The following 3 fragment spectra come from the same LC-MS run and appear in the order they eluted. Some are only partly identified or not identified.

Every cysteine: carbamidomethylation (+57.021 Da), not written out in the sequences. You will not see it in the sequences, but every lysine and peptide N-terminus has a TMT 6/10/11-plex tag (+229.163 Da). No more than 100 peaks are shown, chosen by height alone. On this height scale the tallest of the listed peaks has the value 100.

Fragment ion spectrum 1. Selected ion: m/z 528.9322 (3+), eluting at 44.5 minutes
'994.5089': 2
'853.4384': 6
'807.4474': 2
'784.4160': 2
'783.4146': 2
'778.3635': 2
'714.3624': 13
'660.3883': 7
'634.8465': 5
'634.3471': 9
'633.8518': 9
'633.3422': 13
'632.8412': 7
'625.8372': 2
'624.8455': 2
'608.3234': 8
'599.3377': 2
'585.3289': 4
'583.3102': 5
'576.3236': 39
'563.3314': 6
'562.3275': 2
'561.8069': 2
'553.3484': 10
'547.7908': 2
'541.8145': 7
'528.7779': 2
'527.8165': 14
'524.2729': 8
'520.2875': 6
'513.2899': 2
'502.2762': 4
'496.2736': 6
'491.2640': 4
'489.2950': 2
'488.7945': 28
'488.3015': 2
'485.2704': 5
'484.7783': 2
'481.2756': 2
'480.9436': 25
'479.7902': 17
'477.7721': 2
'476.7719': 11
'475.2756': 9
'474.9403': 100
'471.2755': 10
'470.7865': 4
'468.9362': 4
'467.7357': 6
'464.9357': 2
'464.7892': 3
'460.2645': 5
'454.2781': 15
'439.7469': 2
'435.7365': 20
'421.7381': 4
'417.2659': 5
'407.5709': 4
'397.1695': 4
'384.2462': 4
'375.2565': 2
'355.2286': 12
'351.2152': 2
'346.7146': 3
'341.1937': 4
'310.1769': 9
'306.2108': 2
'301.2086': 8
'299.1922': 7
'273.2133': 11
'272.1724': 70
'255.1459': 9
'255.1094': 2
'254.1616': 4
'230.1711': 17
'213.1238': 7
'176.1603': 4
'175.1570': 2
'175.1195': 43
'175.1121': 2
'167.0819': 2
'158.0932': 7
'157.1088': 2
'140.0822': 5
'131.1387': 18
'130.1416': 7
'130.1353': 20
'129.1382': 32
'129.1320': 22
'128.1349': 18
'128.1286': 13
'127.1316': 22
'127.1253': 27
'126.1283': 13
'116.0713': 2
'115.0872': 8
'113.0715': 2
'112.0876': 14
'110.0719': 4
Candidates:
1) AM[+15.9949]SQDRVLS[+79.9663]PR (99%)
Chemical formula: C59[13C]4H111N19[15N]O23PS
Theoretical neutral mass: 1583.7694 Da
Bond coverage: 5 of 10
Peak annotations: 175.1195 is y1, 272.1724 is y2, 301.2086 is b1, 778.3635 is b5, 467.7357 is b6(2+), 157.1088 is y1-H2O, 158.0932 is y1-NH3, 254.1616 is y2-H2O, 255.1459 is y2-NH3, 341.1937 is y3-H3PO4, 454.2781 is y4-H3PO4, 553.3484 is y5-H3PO4, 355.2286 is y6-H3PO4(2+), 476.7719 is y8-H3PO4(2+), 520.2875 is y9-H3PO4(2+), 384.2462 is b2-CH4SO, 471.2755 is b3-CH4SO, 599.3377 is b4-CH4SO, 714.3624 is b5-CH4SO, 608.3234 is b9-H3PO4(2+), 273.2133 is a1, 496.2736 is precursor-H3PO4(3+), 112.0876 is imm(R-NH3), 230.1711 is whole tag, 126.1283 is reporter, 127.1253 is reporter, 127.1316 is reporter, 128.1286 is reporter, 128.1349 is reporter, 129.1320 is reporter, 129.1382 is reporter, 130.1353 is reporter, 130.1416 is reporter, 131.1387 is reporter

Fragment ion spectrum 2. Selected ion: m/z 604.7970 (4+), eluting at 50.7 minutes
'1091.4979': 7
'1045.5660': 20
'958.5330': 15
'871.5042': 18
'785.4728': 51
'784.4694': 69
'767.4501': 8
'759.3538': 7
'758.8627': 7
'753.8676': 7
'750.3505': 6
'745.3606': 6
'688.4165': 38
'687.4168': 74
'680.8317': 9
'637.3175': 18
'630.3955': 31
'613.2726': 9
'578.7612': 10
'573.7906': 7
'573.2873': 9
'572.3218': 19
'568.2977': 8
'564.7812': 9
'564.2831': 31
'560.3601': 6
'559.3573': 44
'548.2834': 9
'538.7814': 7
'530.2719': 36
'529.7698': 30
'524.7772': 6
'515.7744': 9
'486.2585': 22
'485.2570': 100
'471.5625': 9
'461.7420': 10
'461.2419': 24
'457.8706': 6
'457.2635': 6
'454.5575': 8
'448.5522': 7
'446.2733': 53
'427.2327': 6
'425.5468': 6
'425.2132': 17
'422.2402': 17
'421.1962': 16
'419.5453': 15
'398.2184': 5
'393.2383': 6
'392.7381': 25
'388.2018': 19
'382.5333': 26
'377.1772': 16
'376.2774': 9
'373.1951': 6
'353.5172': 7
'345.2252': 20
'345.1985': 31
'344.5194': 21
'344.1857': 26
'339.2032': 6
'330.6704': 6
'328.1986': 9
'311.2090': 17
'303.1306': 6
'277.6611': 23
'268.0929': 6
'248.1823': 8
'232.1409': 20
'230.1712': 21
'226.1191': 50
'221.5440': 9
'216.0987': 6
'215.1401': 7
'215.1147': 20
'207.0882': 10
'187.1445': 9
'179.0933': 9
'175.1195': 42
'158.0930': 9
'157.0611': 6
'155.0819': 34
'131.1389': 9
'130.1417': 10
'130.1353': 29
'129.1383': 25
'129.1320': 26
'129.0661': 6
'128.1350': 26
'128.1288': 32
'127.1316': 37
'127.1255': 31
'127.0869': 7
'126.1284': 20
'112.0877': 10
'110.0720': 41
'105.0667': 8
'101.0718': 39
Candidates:
1) HYLDLSHATIEMY[+79.9663]TSIGR (55%)
2) HYLDLSHATIEMYT[+79.9663]SIGR (10%)
3) HYLDLSHATIEMYTS[+79.9663]IGR (10%)
4) HY[+79.9663]LDLSHATIEMYTSIGR (5%)
Localization is not certain.
Peak annotations (top candidate): 175.1195 is y1, 232.1409 is y2, 345.2252 is y3, 871.5042 is b5, 958.5330 is b6, 548.2834 is b7(2+), 158.0930 is y1-NH3, 215.1147 is y2-NH3, 328.1986 is y3-NH3, 110.0720 is imm(H), 112.0877 is imm(R-NH3), 230.1712 is whole tag, 126.1284 is reporter, 127.1255 is reporter, 127.1316 is reporter, 128.1288 is reporter, 128.1350 is reporter, 129.1320 is reporter, 129.1383 is reporter, 130.1353 is reporter, 130.1417 is reporter, 131.1389 is reporter

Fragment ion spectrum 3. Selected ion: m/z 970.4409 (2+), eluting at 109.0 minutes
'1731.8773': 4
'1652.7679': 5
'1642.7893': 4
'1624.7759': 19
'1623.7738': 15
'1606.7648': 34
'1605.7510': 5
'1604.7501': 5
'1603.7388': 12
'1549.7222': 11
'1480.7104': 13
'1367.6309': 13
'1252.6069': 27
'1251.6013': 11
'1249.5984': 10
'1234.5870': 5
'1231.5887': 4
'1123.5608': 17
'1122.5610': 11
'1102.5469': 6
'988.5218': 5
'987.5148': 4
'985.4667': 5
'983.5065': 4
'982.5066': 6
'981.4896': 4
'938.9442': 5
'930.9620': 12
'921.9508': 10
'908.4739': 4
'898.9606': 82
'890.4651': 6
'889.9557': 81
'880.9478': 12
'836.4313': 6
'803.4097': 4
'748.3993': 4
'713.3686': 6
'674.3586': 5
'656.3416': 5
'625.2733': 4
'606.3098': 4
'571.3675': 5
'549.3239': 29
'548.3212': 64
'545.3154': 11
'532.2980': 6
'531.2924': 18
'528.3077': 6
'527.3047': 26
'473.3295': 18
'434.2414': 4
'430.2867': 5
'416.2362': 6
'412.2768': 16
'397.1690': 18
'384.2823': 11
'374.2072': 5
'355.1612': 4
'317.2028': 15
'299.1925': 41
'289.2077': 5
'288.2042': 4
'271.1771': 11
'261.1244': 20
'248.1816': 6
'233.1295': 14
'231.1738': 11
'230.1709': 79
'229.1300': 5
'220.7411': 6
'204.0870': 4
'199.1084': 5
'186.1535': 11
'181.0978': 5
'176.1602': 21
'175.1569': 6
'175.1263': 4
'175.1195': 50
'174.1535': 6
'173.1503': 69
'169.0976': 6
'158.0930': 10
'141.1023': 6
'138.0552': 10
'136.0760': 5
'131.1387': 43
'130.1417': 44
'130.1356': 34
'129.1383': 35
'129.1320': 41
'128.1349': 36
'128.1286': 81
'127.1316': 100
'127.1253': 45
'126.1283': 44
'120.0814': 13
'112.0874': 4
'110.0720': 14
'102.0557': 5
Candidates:
1) S[+79.9663]IDEGM[+15.9949]FSAEPYLR (90%)
2) SIDEGM[+15.9949]FS[+79.9663]AEPYLR (5%)
Localization is not certain.
Chemical formula: C79[13C]4H128N18[15N]O30PS
Theoretical neutral mass: 1938.8637 Da
Bond coverage: 7 of 13
Peak annotations (top candidate): 175.1195 is y1, 288.2042 is y2, 548.3212 is y4, 748.3993 is y6, 982.5066 is y8, 397.1690 is b1, 625.2733 is b3, 158.0930 is y1-NH3, 271.1771 is y2-NH3, 434.2414 is y3-NH3, 531.2924 is y4-NH3, 1122.5610 is y10-CH4SO, 1251.6013 is y11-CH4SO, 412.2768 is b2-H3PO4, 527.3047 is b3-H3PO4, 656.3416 is b4-H3PO4, 713.3686 is b5-H3PO4, 374.2072 is int. PYL, 102.0557 is imm(E), 112.0874 is imm(R-NH3), 120.0814 is imm(F), 136.0760 is imm(Y), 230.1709 is whole tag, 126.1283 is reporter, 127.1253 is reporter, 127.1316 is reporter, 128.1286 is reporter, 128.1349 is reporter, 129.1320 is reporter, 129.1383 is reporter, 130.1356 is reporter, 130.1417 is reporter, 131.1387 is reporter, 231.1738 is whole tag+i, 528.3077 is b3-H3PO4+i, 532.2980 is y4-NH3+i, 549.3239 is y4+i, 983.5065 is y8+i

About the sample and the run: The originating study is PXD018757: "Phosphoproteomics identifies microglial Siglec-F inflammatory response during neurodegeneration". Species of origin: Mus musculus. Recorded for this sample: method: TMT labelled, phosphopeptide enrichment, LC-MS/MS. The digestion used trypsin. The spectra were recorded with HCD fragmentation.